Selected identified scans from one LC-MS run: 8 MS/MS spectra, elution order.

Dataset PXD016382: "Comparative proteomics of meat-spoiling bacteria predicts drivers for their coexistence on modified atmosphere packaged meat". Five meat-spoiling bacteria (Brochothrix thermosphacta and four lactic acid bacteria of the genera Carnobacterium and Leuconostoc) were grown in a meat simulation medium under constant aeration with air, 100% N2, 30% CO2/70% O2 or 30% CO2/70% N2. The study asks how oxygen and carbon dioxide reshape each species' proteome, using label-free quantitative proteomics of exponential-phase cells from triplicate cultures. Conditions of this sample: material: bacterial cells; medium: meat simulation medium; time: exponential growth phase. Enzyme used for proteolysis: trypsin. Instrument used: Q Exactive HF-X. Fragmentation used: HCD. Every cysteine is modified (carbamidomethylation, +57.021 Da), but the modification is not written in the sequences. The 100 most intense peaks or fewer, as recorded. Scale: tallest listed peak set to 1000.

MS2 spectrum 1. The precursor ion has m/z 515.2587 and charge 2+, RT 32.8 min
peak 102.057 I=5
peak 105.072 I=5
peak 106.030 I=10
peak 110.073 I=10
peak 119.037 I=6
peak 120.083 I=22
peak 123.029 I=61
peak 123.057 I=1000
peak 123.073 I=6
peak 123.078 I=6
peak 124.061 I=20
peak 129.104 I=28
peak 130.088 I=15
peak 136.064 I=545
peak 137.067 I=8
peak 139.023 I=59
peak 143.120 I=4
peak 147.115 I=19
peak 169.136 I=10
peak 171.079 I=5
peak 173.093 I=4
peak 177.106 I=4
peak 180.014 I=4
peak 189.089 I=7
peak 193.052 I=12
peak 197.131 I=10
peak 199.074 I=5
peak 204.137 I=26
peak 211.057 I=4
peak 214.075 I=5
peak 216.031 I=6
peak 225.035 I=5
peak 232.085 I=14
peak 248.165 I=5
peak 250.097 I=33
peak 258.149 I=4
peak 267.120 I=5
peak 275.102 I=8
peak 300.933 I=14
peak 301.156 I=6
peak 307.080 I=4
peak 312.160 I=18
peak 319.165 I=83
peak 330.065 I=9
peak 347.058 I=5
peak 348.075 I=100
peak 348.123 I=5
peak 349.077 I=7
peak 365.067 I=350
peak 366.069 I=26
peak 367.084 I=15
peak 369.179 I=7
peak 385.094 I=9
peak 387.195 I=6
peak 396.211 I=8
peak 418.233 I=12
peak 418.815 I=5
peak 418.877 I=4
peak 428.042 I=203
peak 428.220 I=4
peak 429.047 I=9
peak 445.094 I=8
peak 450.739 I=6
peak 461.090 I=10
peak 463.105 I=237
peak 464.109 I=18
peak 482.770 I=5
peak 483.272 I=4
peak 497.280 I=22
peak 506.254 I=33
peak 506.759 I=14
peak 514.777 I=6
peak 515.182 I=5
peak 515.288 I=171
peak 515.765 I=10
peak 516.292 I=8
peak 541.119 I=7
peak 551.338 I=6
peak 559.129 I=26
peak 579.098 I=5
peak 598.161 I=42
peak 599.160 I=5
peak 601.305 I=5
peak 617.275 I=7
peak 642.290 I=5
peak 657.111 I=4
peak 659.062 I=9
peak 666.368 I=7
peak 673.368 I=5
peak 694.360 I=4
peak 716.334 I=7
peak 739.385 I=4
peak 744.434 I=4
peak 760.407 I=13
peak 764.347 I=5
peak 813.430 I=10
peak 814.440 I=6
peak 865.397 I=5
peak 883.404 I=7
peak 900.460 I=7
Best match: ESFDRFTK
Match confidence: fairly confident
Runners-up: none found
Share of listed intensity explained: 5%
Cleavages seen: 6 of 7
Residues the ladder does not order: R5-F6
Fragment ions:
* 102.057 = a_1
* 120.083 = Imm-F
* 130.088 = y_1-NH3
* 147.115 = y_1
* 189.089 = a_2
* 199.074 = b_2-H2O
* 248.165 = y_2
* 450.739 = y_7^2+
* 506.254 = precursor-H2O^2+
* 506.759 = precursor-H2O^2+ iso1
* 551.338 = y_4
* 617.275 = b_5-H2O
* 666.368 = y_5
* 764.347 = b_6-H2O
* 813.430 = y_6
* 814.440 = y_6 iso1
* 865.397 = b_7-H2O
* 883.404 = b_7
* 900.460 = y_7

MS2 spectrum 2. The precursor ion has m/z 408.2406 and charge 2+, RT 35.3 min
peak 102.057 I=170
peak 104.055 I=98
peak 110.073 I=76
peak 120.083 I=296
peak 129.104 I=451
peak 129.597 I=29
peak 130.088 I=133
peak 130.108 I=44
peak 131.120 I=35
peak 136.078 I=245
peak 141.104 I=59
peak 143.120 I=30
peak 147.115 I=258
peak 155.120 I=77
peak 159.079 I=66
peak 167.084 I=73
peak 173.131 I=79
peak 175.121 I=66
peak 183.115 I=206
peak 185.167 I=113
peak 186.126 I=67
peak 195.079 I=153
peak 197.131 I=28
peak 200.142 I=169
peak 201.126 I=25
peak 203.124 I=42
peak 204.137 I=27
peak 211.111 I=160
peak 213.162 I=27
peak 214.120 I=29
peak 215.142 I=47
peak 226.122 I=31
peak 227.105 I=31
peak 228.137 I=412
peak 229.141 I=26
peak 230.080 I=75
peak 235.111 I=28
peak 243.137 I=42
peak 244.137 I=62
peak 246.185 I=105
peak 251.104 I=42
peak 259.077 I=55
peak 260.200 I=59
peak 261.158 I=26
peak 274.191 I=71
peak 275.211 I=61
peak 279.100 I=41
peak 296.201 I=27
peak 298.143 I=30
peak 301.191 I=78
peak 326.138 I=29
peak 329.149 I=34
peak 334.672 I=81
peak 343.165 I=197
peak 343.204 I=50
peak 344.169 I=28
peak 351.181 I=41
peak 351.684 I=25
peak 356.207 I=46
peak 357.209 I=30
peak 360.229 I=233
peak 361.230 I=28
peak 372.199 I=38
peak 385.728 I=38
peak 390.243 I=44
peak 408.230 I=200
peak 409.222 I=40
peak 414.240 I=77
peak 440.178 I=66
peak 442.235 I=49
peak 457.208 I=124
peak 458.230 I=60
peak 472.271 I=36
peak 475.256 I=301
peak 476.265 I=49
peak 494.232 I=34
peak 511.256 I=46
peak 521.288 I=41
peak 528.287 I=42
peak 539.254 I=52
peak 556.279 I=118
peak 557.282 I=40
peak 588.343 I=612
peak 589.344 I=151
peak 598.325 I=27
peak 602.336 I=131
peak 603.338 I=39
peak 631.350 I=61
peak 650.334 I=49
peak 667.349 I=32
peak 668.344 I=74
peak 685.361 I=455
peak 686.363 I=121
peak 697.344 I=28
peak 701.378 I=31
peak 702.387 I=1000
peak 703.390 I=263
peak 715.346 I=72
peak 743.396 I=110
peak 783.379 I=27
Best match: LNDINVK
Match confidence: confident
Runners-up: none found
Share of listed intensity explained: 51%
Cleavages seen: 6 of 6
Protein match: Transglutaminase family protein (RAK27_00225, A0AAW9JTR6)
Residues the ladder does not order: none
Fragment ions:
* 129.104 = y_1-H2O
* 130.088 = y_1-NH3
* 130.108 = y_1-H2O iso1
* 147.115 = y_1
* 186.126 = int. NV-CO
* 200.142 = a_2
* 211.111 = b_2-NH3
* 214.120 = int. NV
* 228.137 = b_2
* 229.141 = b_2 iso1
* 230.080 = int. ND
* 246.185 = y_2
* 326.138 = b_3-NH3
* 343.165 = b_3
* 343.204 = y_3-NH3
* 344.169 = b_3 iso1
* 360.229 = y_3
* 361.230 = y_3 iso1
* 442.235 = int. DINV
* 457.208 = int. NDIN
* 588.343 = y_5
* 589.344 = y_5 iso1
* 685.361 = y_6-NH3
* 686.363 = y_6-NH3 iso1
* 702.387 = y_6
* 703.390 = y_6 iso1

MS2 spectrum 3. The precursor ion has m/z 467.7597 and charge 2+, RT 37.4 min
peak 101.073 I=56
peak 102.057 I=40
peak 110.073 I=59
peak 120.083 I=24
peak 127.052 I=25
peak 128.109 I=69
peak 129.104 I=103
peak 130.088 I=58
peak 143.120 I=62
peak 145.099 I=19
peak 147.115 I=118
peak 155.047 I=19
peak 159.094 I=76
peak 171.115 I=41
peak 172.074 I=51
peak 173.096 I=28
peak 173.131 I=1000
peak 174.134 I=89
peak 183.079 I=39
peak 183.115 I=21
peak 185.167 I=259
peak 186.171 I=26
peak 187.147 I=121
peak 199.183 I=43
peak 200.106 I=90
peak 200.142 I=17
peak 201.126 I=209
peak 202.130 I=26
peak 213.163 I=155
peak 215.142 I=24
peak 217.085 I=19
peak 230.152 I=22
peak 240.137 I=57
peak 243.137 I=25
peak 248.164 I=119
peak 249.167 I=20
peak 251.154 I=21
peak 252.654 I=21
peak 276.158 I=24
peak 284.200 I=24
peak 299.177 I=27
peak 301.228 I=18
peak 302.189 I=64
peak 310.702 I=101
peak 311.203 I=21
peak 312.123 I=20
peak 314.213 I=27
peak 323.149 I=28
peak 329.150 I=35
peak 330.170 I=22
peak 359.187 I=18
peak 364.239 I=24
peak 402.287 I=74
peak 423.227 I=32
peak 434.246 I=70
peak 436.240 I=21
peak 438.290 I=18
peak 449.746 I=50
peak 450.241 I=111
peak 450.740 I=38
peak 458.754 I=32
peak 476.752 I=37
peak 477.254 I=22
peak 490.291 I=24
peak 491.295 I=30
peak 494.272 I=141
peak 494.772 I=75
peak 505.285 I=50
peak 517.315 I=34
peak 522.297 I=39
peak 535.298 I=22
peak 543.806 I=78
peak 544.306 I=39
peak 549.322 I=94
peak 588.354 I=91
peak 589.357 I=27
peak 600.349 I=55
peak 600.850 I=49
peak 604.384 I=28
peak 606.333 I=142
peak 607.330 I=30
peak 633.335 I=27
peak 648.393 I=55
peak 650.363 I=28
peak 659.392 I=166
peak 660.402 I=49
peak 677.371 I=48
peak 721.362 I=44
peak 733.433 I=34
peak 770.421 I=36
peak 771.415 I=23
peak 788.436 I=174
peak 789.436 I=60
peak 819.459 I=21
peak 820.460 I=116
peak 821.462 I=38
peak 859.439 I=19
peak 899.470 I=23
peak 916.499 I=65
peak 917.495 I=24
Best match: GNIQVFEK
Match confidence: fairly confident
Runners-up: none found
Share of listed intensity explained: 13%
Cleavages seen: 6 of 7
Protein match: Methyltransferase type 12 (CKN69_01285, A0A7Z8D0P6)
Residues the ladder does not order: G1-N2
Fragment ions:
* 101.073 = Imm-Q
* 102.057 = Imm-E
* 120.083 = Imm-F
* 129.104 = y_1-H2O
* 130.088 = y_1-NH3
* 147.115 = y_1
* 155.047 = b_2-NH3
* 172.074 = b_2
* 276.158 = y_2
* 423.227 = y_3
* 458.754 = precursor-H2O^2+
* 494.272 = b_5-H2O
* 522.297 = y_4
* 633.335 = y_5-NH3
* 650.363 = y_5
Probably mixed in: SIIVAQEAADRVK (3+, m/z 467.28): b_2 201.126, b_3 314.213, y_3 402.287, y_4 517.315, y_5 588.354, y_6 659.392, y_7 788.436, y_8 916.499

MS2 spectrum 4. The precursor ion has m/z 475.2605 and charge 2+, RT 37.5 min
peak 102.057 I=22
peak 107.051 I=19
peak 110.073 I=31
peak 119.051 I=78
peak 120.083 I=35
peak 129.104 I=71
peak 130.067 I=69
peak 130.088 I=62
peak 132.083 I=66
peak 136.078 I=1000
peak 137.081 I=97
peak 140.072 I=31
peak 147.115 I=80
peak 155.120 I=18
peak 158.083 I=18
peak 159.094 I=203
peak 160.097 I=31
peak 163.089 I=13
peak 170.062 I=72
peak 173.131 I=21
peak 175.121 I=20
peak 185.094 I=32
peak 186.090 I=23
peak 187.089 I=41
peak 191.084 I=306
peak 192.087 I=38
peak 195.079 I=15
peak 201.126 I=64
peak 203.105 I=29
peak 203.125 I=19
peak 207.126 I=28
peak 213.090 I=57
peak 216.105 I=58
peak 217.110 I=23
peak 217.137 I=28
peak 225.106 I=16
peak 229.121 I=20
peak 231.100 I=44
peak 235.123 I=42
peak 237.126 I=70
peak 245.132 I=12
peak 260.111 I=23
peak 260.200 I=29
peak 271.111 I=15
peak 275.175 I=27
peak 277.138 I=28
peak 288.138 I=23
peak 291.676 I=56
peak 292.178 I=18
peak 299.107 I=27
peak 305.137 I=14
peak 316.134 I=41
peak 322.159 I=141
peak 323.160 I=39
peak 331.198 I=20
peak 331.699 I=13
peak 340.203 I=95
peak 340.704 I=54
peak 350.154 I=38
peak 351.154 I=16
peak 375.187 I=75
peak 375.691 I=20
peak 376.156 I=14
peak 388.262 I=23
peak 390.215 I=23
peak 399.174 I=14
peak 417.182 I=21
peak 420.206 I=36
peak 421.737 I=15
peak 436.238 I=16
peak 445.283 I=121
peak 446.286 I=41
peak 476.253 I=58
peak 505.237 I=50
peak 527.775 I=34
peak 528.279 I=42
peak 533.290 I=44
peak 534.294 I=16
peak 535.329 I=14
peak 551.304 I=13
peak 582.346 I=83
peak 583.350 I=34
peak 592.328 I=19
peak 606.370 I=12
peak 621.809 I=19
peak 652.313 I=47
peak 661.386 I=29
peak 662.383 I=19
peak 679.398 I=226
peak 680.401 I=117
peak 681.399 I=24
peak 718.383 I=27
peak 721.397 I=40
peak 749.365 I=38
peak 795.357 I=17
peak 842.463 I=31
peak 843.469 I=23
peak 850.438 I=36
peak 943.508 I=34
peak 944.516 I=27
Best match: VEDAFIGAK
Match confidence: fairly confident
Runners-up: none found
Share of listed intensity explained: 10%
Cleavages seen: 7 of 8
Residues the ladder does not order: G7-A8
Fragment ions:
* 102.057 = Imm-E
* 120.083 = Imm-F
* 129.104 = y_1-H2O
* 130.088 = y_1-NH3
* 147.115 = y_1
* 201.126 = a_2
* 229.121 = b_2
* 275.175 = y_3
* 388.262 = y_4
* 535.329 = y_5
* 606.370 = y_6
* 721.397 = y_7
* 850.438 = y_8
Probably mixed in: YWETYPHGQLK (3+, m/z 474.57): y_2 260.200, b_2 350.154, y_4 445.283, y_5 582.346, y_6 679.398, y_7 842.463, y_8 943.508

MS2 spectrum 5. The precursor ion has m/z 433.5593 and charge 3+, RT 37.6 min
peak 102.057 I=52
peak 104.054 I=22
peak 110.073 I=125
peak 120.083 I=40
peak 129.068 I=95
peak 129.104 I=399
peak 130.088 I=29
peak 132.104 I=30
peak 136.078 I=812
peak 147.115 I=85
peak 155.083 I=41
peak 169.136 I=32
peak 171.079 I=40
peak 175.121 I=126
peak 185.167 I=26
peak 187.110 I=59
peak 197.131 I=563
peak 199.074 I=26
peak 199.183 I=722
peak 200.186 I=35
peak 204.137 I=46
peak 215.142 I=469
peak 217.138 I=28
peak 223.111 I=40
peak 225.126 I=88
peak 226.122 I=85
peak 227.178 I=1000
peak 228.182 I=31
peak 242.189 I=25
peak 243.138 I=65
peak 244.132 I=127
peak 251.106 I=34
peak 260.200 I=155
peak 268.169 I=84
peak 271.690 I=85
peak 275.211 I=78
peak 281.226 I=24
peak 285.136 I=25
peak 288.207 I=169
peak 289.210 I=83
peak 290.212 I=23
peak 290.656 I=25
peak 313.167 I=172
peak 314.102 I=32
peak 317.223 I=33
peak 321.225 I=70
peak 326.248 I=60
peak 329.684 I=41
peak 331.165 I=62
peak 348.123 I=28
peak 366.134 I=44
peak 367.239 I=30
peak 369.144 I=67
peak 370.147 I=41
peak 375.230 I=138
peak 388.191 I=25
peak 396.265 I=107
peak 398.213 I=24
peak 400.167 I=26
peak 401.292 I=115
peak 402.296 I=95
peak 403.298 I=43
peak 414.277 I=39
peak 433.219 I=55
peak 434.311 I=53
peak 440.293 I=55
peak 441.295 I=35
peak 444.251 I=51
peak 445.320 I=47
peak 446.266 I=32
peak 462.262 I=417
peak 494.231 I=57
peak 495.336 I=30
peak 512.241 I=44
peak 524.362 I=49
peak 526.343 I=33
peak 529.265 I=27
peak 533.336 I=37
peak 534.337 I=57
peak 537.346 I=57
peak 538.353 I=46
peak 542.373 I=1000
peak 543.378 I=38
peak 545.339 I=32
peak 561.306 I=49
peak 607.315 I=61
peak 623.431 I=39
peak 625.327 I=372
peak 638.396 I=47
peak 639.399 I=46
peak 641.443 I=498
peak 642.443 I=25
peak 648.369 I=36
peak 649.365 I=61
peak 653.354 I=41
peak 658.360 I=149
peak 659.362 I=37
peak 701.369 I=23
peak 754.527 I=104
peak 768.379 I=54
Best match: QLDFHPSEVAR
Match confidence: fairly confident
Runners-up: none found
Share of listed intensity explained: 7%
Cleavages seen: 5 of 10
Protein match: LacI family transcriptional regulator (CKN69_09885, A0A5F0MZ49)
Residues the ladder does not order: Q1-L2, D3-F4, S7-A10
Fragment ions:
* 102.057 = Imm-E
* 110.073 = Imm-H
* 120.083 = Imm-F
* 175.121 = y_1
* 225.126 = b_2-NH3
* 329.684 = y_6^2+
* 398.213 = y_7^2+
* 529.265 = y_9^2+
* 561.306 = y_5
* 658.360 = y_6
* 659.362 = y_6 iso1
Probably mixed in: LLVPGIKK (2+, m/z 434.31): y_1 147.115, b_2 227.178, y_2 275.211, b_3 326.248, y_4 445.320, y_5 542.373, y_6 641.443, y_7 754.527

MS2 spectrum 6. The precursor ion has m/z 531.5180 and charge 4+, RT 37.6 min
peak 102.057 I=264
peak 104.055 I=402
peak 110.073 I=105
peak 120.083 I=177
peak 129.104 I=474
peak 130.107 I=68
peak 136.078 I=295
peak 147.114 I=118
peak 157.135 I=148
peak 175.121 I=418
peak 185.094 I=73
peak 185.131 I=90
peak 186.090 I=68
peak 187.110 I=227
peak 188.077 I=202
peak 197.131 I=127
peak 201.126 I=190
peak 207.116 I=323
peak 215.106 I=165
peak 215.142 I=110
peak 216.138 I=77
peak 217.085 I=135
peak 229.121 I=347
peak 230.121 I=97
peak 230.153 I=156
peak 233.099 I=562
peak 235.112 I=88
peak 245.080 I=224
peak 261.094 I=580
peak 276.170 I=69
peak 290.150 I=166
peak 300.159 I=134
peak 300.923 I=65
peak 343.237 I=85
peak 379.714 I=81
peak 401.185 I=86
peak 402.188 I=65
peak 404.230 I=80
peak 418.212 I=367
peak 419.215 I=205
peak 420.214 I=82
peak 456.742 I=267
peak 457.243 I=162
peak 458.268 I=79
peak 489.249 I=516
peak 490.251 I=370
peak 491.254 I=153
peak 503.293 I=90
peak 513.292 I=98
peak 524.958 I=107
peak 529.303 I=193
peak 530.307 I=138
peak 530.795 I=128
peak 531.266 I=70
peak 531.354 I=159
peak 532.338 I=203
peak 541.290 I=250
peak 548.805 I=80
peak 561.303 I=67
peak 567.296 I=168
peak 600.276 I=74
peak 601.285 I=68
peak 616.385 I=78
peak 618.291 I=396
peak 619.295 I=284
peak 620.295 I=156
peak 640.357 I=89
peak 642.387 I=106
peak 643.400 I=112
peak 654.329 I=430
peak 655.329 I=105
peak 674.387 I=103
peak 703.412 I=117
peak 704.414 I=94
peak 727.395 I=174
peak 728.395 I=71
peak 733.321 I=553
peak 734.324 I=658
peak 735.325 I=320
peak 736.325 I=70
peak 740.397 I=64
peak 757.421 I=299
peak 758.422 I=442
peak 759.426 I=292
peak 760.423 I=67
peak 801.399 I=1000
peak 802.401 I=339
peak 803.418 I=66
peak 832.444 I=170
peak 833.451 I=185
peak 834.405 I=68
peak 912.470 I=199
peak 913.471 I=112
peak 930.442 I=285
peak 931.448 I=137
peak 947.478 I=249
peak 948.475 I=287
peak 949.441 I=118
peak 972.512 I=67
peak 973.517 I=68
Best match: AYSKTDMTEAIGQSVGHTAR
Match confidence: fairly confident
Runners-up: none found
Share of listed intensity explained: 18%
Cleavages seen: 7 of 19
Residues the ladder does not order: A1-Y2, S3-E9, A10-I11, G12-Q13, G16-A19
Fragment ions:
* 102.057 = Imm-E
* 104.055 = Imm-M
* 110.073 = Imm-H
* 136.078 = Imm-Y
* 175.121 = y_1
* 207.116 = a_2
* 235.112 = b_2
* 456.742 = y_9^2+
* 457.243 = y_9^2+ iso1
* 541.290 = y_5
* 548.805 = y_11^2+
* 640.357 = y_6
* 727.395 = y_7
* 728.395 = y_7 iso1
* 912.470 = y_9
* 913.471 = y_9 iso1
* 930.442 = b_18-H2O^2+
Probably mixed in: TKIDALDVDEAQDR (3+, m/z 530.27): b_2 230.153, y_2 290.150, b_3 343.237, y_3 418.212, b_4 458.268, y_4 489.249, b_5 529.303, y_5 618.291, b_6 642.387, y_6 733.321, b_7 757.421

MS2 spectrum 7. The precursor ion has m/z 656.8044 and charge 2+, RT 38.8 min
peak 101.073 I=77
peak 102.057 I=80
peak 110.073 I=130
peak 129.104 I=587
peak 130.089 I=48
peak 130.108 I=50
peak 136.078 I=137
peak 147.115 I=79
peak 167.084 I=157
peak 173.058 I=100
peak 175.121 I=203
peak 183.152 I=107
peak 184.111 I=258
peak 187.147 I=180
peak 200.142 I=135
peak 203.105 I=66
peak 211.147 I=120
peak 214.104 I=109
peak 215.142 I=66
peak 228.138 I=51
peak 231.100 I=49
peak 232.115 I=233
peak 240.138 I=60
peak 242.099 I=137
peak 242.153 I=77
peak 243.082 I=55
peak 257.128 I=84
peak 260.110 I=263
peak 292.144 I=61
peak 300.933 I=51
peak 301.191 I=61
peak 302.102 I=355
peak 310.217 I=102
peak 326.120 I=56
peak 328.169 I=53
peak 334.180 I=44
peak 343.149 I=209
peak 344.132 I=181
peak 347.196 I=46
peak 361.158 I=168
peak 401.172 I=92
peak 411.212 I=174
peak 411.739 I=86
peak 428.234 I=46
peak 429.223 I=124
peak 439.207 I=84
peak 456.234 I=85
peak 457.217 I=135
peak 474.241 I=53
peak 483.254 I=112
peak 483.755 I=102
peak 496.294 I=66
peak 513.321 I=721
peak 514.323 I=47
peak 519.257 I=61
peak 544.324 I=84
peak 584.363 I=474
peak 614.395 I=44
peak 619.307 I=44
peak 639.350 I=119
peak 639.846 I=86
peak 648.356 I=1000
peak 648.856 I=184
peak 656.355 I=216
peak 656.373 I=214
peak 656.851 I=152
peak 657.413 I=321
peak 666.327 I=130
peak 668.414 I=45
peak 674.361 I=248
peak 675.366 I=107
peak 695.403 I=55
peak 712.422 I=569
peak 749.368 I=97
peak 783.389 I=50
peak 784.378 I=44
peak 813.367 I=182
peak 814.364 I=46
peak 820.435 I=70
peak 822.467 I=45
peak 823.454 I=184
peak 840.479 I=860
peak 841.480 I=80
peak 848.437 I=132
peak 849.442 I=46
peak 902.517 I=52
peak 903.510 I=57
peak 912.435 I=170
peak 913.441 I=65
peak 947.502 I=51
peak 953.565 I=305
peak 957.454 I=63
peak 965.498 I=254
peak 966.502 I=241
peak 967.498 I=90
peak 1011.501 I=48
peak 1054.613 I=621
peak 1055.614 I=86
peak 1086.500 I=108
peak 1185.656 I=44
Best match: DGEVVM(ox)FENTR
Match confidence: fairly confident
Runners-up: none found
Share of listed intensity explained: 12%
Cleavages seen: 7 of 10
Residues the ladder does not order: D1-G2, E8-T10
Fragment ions:
* 102.057 = Imm-E
* 173.058 = b_2
* 175.121 = y_1
* 302.102 = b_3
* 401.172 = b_4
* 519.257 = y_4
* 666.327 = y_5
* 749.368 = y_6-CH4SO
* 813.367 = y_6
* 814.364 = y_6 iso1
* 848.437 = y_7-CH4SO
* 849.442 = y_7-CH4SO iso1
* 912.435 = y_7
* 913.441 = y_7 iso1
* 947.502 = y_8-CH4SO
* 1011.501 = y_8

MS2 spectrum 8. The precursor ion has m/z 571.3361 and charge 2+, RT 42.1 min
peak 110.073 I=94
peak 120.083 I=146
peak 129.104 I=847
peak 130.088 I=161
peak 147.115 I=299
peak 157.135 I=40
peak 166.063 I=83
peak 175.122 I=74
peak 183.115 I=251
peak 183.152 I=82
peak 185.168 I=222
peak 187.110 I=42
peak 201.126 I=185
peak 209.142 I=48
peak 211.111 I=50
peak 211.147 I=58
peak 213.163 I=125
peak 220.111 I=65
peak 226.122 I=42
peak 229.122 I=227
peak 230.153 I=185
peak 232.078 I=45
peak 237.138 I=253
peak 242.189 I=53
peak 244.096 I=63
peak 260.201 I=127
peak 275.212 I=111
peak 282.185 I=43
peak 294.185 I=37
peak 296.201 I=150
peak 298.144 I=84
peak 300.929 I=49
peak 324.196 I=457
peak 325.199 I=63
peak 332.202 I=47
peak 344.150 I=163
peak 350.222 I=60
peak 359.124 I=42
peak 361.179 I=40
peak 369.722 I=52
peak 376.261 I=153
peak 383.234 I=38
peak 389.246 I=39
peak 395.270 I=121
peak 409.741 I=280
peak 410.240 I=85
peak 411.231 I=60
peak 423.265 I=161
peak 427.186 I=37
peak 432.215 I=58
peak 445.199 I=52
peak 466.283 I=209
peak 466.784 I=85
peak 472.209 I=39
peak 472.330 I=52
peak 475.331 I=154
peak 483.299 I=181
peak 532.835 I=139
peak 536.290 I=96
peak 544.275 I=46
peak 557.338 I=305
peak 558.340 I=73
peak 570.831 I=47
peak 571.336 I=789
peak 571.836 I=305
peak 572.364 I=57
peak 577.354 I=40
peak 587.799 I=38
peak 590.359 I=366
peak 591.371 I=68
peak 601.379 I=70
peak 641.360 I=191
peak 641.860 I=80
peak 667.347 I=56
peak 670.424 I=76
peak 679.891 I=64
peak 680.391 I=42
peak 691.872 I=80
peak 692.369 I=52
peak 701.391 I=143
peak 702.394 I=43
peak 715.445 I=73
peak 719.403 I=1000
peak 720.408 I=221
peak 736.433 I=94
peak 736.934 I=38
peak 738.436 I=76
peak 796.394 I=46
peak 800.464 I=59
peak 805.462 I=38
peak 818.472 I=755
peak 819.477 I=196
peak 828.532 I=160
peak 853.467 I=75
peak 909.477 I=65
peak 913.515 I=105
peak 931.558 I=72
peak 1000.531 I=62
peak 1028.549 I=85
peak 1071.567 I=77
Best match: (pyro)-QVIVEDVTKK
Match confidence: confident
Runners-up: none found
Share of listed intensity explained: 64%
Cleavages seen: 8 of 9
Protein match: Large ribosomal subunit protein uL10 (rplJ, A0A2R7ZTL2)
Residues the ladder does not order: Q1-V2
Fragment ions:
* 129.104 = y_1-H2O
* 130.088 = y_1-NH3
* 147.115 = y_1
* 183.115 = a_2
* 185.168 = int. VI-CO
* 201.126 = int. VT
* 211.111 = b_2
* 213.163 = int. VI
* 229.122 = int. VE
* 230.153 = int. TK
* 275.212 = y_2
* 296.201 = a_3
* 324.196 = b_3
* 325.199 = b_3 iso1
* 344.150 = int. VED
* 376.261 = y_3
* 395.270 = a_4
* 409.741 = y_7^2+
* 410.240 = y_7^2+ iso1
* 423.265 = b_4
* 445.199 = int. EDVT
* 466.283 = y_8^2+
* 466.784 = y_8^2+ iso1
* 475.331 = y_4
* 571.336 = precursor^2+
* 571.836 = precursor^2+ iso1
* 590.359 = y_5
* 701.391 = y_6-H2O
* 702.394 = y_6-H2O iso1
* 719.403 = y_6
* 720.408 = y_6 iso1
* 800.464 = y_7-H2O
* 818.472 = y_7
* 819.477 = y_7 iso1
* 931.558 = y_8
Probably mixed in: SDKTPLAFDHEAIIR (3+, m/z 571.65): y_1 175.122, b_4 432.215, y_4 472.330, y_5 601.379, y_6 738.436, y_7 853.467, y_8 1000.531, y_9 1071.567